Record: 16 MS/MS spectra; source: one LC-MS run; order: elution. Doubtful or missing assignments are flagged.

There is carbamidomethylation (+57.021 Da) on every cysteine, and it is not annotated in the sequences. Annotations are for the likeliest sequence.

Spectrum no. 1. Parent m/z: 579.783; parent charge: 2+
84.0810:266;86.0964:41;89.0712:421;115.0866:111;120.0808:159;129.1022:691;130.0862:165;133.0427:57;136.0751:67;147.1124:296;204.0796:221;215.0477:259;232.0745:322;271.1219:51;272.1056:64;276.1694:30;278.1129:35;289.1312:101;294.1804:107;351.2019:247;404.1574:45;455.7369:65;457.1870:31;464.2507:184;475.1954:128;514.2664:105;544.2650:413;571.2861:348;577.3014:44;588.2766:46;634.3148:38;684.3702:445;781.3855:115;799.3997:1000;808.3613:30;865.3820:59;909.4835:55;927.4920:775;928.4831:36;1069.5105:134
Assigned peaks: {"y1 +K": 147.1124, "y2 +F": 294.1804, "y3 +G": 351.2019, "y4 +Y": 514.2664, "y5 +G": 571.2861, "y6 +L": 684.3702, "y7 +D": 799.3997, "y8 +K": 927.4920, "y8(2+)": 464.2507, "y9(2+) +C": 544.2650, "b2 +AC": 232.0745, "b4 +KD": 475.1954, "b5 +L": 588.2766, "b7 +GY": 808.3613, "b8 +G": 865.3820, "y1-H2O": 129.1022, "y1-NH3": 130.0862, "y2-H2O": 276.1694, "y7-H2O": 781.3855, "y8-H2O": 909.4835, "y8-NH3(2+)": 455.7369, "y9-H2O": 1069.5105, "b4-H2O": 457.1870, "a2": 204.0796, "int. GYG": 278.1129, "int. CK": 289.1312, "int. CKD": 404.1574, "imm(K-NH3)": 84.0810, "imm(L/I)": 86.0964, "imm(F)": 120.0808, "imm(C(cam))": 133.0427, "imm(Y)": 136.0751}
Best candidate: ACKDLGYGFK
Match confidence: very strong
Calculated monoisotopic mass: 1157.5539 Da
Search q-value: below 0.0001
Source protein: Uncharacterized protein (SMACR_03561, A0A8S9A7P5)

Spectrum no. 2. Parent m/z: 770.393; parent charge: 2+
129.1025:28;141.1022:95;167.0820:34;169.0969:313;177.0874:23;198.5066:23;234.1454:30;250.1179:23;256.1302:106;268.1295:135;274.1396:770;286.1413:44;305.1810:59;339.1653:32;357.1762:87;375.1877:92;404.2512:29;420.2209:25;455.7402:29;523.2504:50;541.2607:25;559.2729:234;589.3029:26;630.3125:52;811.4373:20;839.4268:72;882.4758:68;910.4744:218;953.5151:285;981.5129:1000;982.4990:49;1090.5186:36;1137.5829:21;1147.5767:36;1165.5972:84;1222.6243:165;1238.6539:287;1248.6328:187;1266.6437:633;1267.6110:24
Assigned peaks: {"y2 +AS": 177.0874, "y3 +P": 274.1396, "y4 +T": 375.1877, "y6 +PS": 559.2729, "y7 +A": 630.3125, "b9(2+)": 420.2209, "b10 +A": 910.4744, "b10(2+)": 455.7402, "b11 +A": 981.5129, "b13 +PS": 1165.5972, "b14 +T": 1266.6437, "y3-H2O": 256.1302, "y4-H2O": 357.1762, "y6-H2O": 541.2607, "b13-H2O": 1147.5767, "b14-H2O": 1248.6328, "a10": 882.4758, "a11": 953.5151, "a14": 1238.6539, "int. AP-CO": 141.1022, "int. AP": 169.0969, "int. PST-H2O": 268.1295, "int. PST": 286.1413}
Best candidate: LREGPGSAAAAPSTPAS
Match confidence: strong
Calculated monoisotopic mass: 1538.7689 Da
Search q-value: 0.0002
Source protein: Fimbrin (SMACR_06170, A0A8S8ZRL9)

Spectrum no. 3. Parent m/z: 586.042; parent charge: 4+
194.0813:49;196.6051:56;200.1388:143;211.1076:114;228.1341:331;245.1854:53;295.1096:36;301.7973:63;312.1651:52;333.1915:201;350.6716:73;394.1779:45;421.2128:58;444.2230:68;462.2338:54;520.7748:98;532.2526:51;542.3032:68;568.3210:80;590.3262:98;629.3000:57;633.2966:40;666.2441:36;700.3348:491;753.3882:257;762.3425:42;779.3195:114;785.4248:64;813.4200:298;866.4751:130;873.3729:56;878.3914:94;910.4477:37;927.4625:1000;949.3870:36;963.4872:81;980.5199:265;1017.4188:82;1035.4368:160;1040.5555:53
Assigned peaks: {"y2 +WK": 333.1915, "y3 +E": 462.2338, "y4 +K": 590.3262, "y5 +Y": 753.3882, "y6 +L": 866.4751, "y7 +N": 980.5199, "b2 +VQ": 228.1341, "y3-H2O": 444.2230, "y7-NH3": 963.4872, "b2-NH3": 211.1076, "a2": 200.1388, "int. YRPD": 532.2526}
Best candidate: VQTYRPDEEGSVNLYKEWK
Match confidence: strong
Calculated monoisotopic mass: 2340.1386 Da
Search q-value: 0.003
Source protein: Uncharacterized protein (SMACR_03254, A0A8S8ZY06)

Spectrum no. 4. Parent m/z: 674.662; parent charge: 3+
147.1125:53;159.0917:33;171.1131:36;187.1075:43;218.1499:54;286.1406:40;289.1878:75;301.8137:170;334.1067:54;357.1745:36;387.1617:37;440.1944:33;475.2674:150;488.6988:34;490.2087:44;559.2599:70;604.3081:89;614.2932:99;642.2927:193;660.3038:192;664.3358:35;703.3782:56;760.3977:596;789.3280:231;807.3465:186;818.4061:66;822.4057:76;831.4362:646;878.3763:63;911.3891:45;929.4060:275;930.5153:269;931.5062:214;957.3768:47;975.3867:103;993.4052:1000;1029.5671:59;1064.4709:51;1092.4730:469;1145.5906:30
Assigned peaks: {"y1 +K": 147.1125, "y2 +A": 218.1499, "y3 +A": 289.1878, "y4 +W": 475.2674, "y5 +E": 604.3081, "y6 +V": 703.3782, "y7 +G": 760.3977, "y8 +A": 831.4362, "y9 +V": 930.5153, "y10 +V": 1029.5671, "b6": 559.2599, "b7 +T": 660.3038, "b8 +M(ox)": 807.3465, "b9 +A": 878.3763, "b10 +D": 993.4052, "b11 +V": 1092.4730, "b7-H2O": 642.2927, "b8-H2O": 789.3280, "b10-CH4SO": 929.4060, "b10-H2O": 975.3867, "b10-NH3(2+)": 488.6988, "int. VA": 171.1131, "int. ADV": 286.1406, "int. M(ox)AD": 334.1067, "int. AGVE": 357.1745, "imm(W)": 159.0917}
Best candidate: RSNGSGTM(ox)ADVVAGVEWAAK
Match confidence: very strong
Calculated monoisotopic mass: 2020.9636 Da
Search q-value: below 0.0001
Source protein: Uncharacterized protein (SMACR_01351, A0A8S8ZR45)

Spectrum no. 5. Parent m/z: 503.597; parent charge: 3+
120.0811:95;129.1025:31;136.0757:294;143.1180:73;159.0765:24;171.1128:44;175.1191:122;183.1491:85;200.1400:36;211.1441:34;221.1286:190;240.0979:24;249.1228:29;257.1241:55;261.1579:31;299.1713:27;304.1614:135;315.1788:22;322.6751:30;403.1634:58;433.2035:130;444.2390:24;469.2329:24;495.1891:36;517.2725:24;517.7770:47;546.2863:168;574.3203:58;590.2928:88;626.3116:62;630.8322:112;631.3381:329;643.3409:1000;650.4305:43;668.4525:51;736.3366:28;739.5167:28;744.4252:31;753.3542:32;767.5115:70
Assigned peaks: {"y1 +R": 175.1191, "y2 +E": 304.1614, "y3 +E": 433.2035, "y4 +L": 546.2863, "y5 +P": 643.3409, "b2 +GL": 171.1128, "b3 +Q": 299.1713, "b5 +QY": 590.2928, "b6 +Y": 753.3542, "y5-NH3": 626.3116, "b6-NH3": 736.3366, "a2": 143.1180, "int. IP-CO": 183.1491, "int. IP": 211.1441, "int. QQ": 257.1241, "imm(Y)": 136.0757}
Best candidate: GLQQYYIPLEER
Match confidence: very strong
Calculated monoisotopic mass: 1507.7671 Da
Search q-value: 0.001
Source protein: ATP-dependent RNA helicase SUB2 (SMACR_05233, A0A8S8ZT97)

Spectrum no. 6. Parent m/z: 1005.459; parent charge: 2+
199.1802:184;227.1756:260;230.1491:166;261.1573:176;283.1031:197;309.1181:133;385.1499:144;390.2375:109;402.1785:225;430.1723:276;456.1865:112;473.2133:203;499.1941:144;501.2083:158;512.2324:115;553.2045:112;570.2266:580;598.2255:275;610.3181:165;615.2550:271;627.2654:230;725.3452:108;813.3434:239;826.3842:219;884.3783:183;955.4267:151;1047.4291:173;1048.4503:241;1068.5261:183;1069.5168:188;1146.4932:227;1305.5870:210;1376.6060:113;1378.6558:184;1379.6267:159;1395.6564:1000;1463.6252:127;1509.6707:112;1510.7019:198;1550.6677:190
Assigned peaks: {"y2 +KN": 261.1573, "y5 +FTT": 610.3181, "y6 +D": 725.3452, "y7 +T": 826.3842, "y8 +E": 955.4267, "y9 +L": 1068.5261, "y12 +PTE": 1395.6564, "b6": 501.2083, "b7 +N": 615.2550, "b9 +PT": 813.3434, "y12-NH3": 1378.6558, "b7-NH3": 598.2255, "a6": 473.2133, "int. AD(-h2o)GG": 283.1031}
Best candidate: AAD(-h2o)GGFNPTELETDFTTKN
Match confidence: moderate

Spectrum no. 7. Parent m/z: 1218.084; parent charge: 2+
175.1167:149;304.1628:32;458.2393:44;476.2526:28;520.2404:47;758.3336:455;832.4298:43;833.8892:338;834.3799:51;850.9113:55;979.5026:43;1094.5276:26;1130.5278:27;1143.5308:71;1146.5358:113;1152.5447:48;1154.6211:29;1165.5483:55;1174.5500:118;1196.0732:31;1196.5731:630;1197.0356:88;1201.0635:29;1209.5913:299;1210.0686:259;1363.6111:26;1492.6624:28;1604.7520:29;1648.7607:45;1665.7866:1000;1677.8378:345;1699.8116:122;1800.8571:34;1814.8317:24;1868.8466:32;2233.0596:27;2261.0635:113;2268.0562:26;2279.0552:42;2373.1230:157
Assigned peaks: {"y1 +R": 175.1167, "y2 +E": 304.1628, "y7": 832.4298, "y8 +F": 979.5026, "y14": 1677.8378, "y15 +D(na)": 1814.8317, "b7": 758.3336, "b20": 2261.0635, "y16-NH3": 1868.8466, "a20": 2233.0596, "prec-NH3(2+)": 1209.5913, "int. TVQF": 476.2526}
Best candidate: TFTTVADNQQTVQFPVFQGER with a sodium ion in place of a proton (+21.982 Da); the site is not settled
Match confidence: weak

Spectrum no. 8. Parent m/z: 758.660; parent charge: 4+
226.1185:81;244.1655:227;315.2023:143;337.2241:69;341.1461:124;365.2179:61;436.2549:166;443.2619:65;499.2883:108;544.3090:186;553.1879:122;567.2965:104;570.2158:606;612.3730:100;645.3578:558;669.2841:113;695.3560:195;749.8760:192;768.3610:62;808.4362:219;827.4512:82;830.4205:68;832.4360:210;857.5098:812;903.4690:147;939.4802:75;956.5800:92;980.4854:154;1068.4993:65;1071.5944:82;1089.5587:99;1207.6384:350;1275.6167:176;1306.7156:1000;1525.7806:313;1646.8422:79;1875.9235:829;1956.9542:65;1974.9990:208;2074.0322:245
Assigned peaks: {"y2 +PK": 244.1655, "y3 +A": 315.2023, "y4 +Q": 443.2619, "y5 +T": 544.3090, "y6 +T": 645.3578, "y8 +VL": 857.5098, "y9 +V": 956.5800, "y10 +D": 1071.5944, "y14": 1525.7806, "int. PQD": 341.1461, "int. IPGP": 365.2179, "int. PGPLA": 436.2549, "int. PGPLAM": 567.2965, "int. PQDND": 570.2158, "int. PQDNDV": 669.2841}
Best candidate: SIPGPLAMQIGDKVVPQDNDVVLTTQAPK
Match confidence: strong
Calculated monoisotopic mass: 3030.6060 Da
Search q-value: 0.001
Source protein: Uncharacterized protein (SMACR_07028, A0A8S8ZYH4)

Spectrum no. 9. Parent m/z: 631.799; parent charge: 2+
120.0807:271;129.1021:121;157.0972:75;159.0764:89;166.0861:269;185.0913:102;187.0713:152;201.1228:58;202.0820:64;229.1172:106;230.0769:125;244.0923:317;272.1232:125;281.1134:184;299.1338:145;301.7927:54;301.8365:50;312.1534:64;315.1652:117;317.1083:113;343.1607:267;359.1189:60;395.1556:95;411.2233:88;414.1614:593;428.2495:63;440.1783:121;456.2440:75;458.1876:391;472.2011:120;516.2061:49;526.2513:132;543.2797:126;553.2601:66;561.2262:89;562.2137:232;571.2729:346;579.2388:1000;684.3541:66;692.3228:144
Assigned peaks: {"y1 +F": 166.0861, "y2 +D": 281.1134, "y3 +N": 395.1556, "y5 +PS": 579.2388, "y6 +I": 692.3228, "b2 +DA": 187.0713, "b3 +G": 244.0923, "b4 +V": 343.1607, "b5 +D": 458.1876, "b6 +I": 571.2729, "b7 +I": 684.3541, "y5-H2O": 561.2262, "y5-NH3": 562.2137, "b5-H2O": 440.1783, "b6-H2O": 553.2601, "a2": 159.0764, "a4": 315.1652, "a6": 543.2797, "int. GV-CO": 129.1021, "int. GV": 157.0972, "int. PS": 185.0913, "int. DI-CO": 201.1228, "int. SN": 202.0820, "int. DI": 229.1172, "int. ND": 230.0769, "int. GVD": 272.1232, "int. PSN": 299.1338, "int. SND": 317.1083, "int. PSND": 414.1614, "imm(F)": 120.0807}
Best candidate: DAGVDIIPSNDF
Match confidence: very strong
Calculated monoisotopic mass: 1261.5826 Da
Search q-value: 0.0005
Source protein: 5-methyltetrahydropteroyltriglutamate--homocysteine S-methyltransferase (SMACR_05345, A0A8S8ZWH3)

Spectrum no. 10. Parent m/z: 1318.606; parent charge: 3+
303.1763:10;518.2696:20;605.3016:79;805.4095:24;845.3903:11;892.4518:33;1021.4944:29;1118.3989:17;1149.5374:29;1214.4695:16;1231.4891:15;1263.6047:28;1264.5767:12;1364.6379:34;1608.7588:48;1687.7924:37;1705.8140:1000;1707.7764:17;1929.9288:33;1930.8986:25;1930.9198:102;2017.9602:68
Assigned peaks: {"y2 +QR": 303.1763, "y4 +SQ": 518.2696, "y5 +S": 605.3016, "y7 +SI": 805.4095, "y8 +S": 892.4518, "y9 +E": 1021.4944, "y10 +Q": 1149.5374, "y11 +N": 1263.6047, "y12 +T": 1364.6379, "y14 +PF": 1608.7588, "y15 +P": 1705.8140, "y17 +PQ": 1930.9198, "y18 +S": 2017.9602, "b12": 1118.3989, "b13 +I": 1231.4891, "y15-H2O": 1687.7924, "b13-NH3": 1214.4695}
Best candidate: ASSGN(deam)GGNDGNWISFATDIASPQPPFTNQESSISSQQR
Match confidence: weak
Close rivals: ASSGNGGNDGNWISFATDIASPQPPFTNQESSISSQQR with an M+1 precursor (very weak); ASSGNGGN(deam)DGNWISFATDIASPQPPFTNQESSISSQQR (very weak); ASSGNGGNDGN(deam)WISFATDIASPQPPFTNQESSISSQQR (very weak)
Source protein: AMP-dependent synthetase/ligase domain-containing protein (SMACR_06058, A0A8S8ZJX8)

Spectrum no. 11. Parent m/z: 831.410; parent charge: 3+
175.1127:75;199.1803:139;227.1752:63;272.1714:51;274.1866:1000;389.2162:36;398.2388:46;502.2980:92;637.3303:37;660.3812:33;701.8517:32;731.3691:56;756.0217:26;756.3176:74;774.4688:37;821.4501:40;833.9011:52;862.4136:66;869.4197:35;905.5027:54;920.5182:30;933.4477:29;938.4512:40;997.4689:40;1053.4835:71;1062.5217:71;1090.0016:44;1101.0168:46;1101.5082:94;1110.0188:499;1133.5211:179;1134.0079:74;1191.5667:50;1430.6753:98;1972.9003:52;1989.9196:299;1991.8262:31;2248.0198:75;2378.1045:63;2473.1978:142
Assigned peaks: {"y2 +VR": 274.1866, "y3 +D": 389.2162, "y4 +I": 502.2980, "y6 +ND": 731.3691, "y7 +M": 862.4136, "y9 +SL": 1062.5217, "y14(2+)": 833.9011, "y15(2+) +A": 869.4197, "y16(2+) +Q": 933.4477, "y17(2+) +Q": 997.4689, "y19(2+) +AN": 1090.0016, "y20(2+) +S": 1133.5211, "y20(3+)": 756.0217, "b2 +IL": 227.1752, "b13": 1430.6753, "y20-H2O": 2248.0198, "b18-H2O": 1972.9003, "a2": 199.1803}
Best candidate: ILSANQQAPLNIESLMNDIDVR with a calcium ion in place of two protons (+37.947 Da); the site is not settled
Match confidence: strong
Source protein: Heat shock protein Hsp88 (SMACR_01721, A0A8S8ZYJ1)

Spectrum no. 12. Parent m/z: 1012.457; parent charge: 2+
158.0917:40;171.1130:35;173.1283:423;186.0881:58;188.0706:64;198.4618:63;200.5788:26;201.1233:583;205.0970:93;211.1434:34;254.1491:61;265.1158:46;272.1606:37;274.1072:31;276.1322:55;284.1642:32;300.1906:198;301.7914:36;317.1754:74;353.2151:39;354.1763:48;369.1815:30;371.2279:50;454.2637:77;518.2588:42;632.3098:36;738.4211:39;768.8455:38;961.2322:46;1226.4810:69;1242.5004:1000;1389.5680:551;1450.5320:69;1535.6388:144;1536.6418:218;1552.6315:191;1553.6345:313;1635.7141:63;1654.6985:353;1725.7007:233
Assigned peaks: {"y1 +W": 205.0970, "y2 +A": 276.1322, "y10": 1242.5004, "y11 +F": 1389.5680, "y12 +Y": 1552.6315, "b2 +TV": 201.1233, "b3 +V": 300.1906, "b4 +A": 371.2279, "b4-H2O": 353.2151, "b5-H2O": 454.2637, "a2": 173.1283, "int. NA-CO": 158.0917, "int. VA": 171.1130, "int. NA": 186.0881, "int. VAT-H2O": 254.1491, "int. TY": 265.1158, "int. VAT": 272.1606, "y12 M+1": 1553.6345}
Best candidate: TVVATYFPEENFDVNAW and a sodium ion in place of a proton (+21.982 Da), position not fixed by the fragments
Match confidence: strong
Source protein: Splicing factor U2AF subunit (SMACR_00421, A0A8S8ZP96)

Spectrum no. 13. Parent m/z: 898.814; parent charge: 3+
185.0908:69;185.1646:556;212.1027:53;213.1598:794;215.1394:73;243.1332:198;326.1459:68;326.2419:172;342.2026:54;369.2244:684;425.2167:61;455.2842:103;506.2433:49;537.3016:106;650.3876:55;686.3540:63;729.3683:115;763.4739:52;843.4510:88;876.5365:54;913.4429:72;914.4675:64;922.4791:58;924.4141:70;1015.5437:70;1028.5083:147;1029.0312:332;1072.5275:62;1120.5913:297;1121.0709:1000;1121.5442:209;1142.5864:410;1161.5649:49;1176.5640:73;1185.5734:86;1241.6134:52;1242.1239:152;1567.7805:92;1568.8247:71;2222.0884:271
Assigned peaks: {"y5": 537.3016, "y6 +I": 650.3876, "y7 +L": 763.4739, "y18(2+)": 1028.5083, "y22(2+)": 1241.6134, "b2 +IV": 213.1598, "b3 +L": 326.2419, "b4 +E": 455.2842, "y20-H2O": 2222.0884, "y21-NH3(2+)": 1176.5640, "a2": 185.1646, "int. VLE": 342.2026}
Best candidate: IVLEPSPFSDNQNLQNLLIFTAAK, carrying a sodium ion in place of a proton (+21.982 Da) at an undetermined site
Match confidence: weak

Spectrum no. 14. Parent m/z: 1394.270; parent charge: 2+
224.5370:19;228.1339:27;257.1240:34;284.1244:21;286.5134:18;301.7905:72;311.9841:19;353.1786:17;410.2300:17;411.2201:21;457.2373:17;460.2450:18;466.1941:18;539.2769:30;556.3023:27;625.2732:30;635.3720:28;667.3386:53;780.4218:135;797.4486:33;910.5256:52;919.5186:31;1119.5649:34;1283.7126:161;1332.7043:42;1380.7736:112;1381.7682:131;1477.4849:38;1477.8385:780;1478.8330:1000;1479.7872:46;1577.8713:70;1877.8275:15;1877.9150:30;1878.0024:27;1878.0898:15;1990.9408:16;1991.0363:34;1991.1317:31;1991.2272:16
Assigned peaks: {"y5": 635.3720, "y8 +NGL": 919.5186, "y12": 1283.7126, "y13 +P": 1380.7736, "y14 +P": 1477.8385, "y18": 1878.0024, "y19 +L": 1991.0363, "b2 +QV": 228.1339, "b5 +TVQ": 556.3023, "b7 +QI": 797.4486, "b8 +L": 910.5256, "b4-H2O": 410.2300, "b4-NH3": 411.2201, "b5-NH3": 539.2769, "b6-NH3": 667.3386, "b7-NH3": 780.4218, "int. QQ": 257.1240, "int. TVQQ": 457.2373, "y13 M+1": 1381.7682, "y14 M+1": 1478.8330}
Best candidate: QVTVQQILN(deam)GEVPPPPAVNGLFEVLK
Match confidence: strong
Calculated monoisotopic mass: 2786.5218 Da
Source protein: Ysc84 actin-binding domain-containing protein (SMACR_08560, A0A8S9A4L9)

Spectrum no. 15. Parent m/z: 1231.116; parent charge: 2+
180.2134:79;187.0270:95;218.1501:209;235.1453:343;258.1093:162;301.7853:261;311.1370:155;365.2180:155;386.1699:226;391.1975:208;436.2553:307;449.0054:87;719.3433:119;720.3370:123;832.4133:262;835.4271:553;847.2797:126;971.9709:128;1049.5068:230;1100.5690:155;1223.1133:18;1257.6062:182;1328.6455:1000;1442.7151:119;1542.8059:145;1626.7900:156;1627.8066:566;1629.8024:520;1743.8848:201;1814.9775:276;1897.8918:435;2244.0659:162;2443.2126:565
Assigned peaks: {"y2 +AK": 218.1501, "y3 +F": 365.2180, "y4 +A": 436.2553, "y8": 835.4271, "y12": 1257.6062, "y13 +A": 1328.6455, "y16 +STI": 1629.8024, "b3 +YVQ": 391.1975, "b6 +EQA": 719.3433, "b7 +L": 832.4133, "b15": 1626.7900, "b18 +AAE": 1897.8918, "b21 +QAF": 2244.0659, "a2": 235.1453, "int. QE": 258.1093}
Best candidate: YVQEQALSTIATIADAAEQAFAK + a sodium ion in place of a proton (+21.982 Da) (site open)
Match confidence: strong
Source protein: Importin N-terminal domain-containing protein (SMACR_03526, A0A8S9A677)

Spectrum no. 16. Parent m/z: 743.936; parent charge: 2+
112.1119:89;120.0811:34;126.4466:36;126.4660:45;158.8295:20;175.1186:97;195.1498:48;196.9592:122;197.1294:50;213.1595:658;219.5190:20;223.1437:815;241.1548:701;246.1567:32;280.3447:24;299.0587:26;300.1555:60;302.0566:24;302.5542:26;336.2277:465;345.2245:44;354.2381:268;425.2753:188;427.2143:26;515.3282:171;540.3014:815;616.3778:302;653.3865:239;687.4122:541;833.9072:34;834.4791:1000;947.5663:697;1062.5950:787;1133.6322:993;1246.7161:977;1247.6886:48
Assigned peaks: {"y1 +R": 175.1186, "y2 +A": 246.1567, "y3 +V": 345.2245, "y5 +GI": 515.3282, "y6 +T": 616.3778, "y7 +A": 687.4122, "y8 +F": 834.4791, "y9 +L": 947.5663, "y10 +D": 1062.5950, "y11 +A": 1133.6322, "y12 +L": 1246.7161, "b2 +(+26)-IT": 241.1548, "b3 +L": 354.2381, "b4 +A": 425.2753, "b5 +D": 540.3014, "b6 +L": 653.3865, "b2-H2O": 223.1437, "b3-H2O": 336.2277, "a1": 112.1119, "a2": 213.1595, "int. LAD": 300.1555, "imm(F)": 120.0811}
Best candidate: (+26)-ITLADLFATGIVAR
Match confidence: strong
Calculated monoisotopic mass: 1485.8555 Da
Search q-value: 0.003
Source protein: Uncharacterized protein (SMACR_02671, A0A8S9A356)

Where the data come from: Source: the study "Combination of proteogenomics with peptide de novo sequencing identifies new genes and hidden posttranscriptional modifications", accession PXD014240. Biological source: Sordaria macrospora. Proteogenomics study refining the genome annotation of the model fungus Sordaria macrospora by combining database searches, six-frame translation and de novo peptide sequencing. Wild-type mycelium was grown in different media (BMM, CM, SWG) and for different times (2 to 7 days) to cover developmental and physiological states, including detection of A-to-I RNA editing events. Experimental condition: strain: R19027 (wild type); genotype: wild type; genome: PRJNA391581; material: mycelium; time: 7 days; medium: BMM liquid medium; method: trypsin digestion, pH 8. Peptides were generated by digestion with trypsin.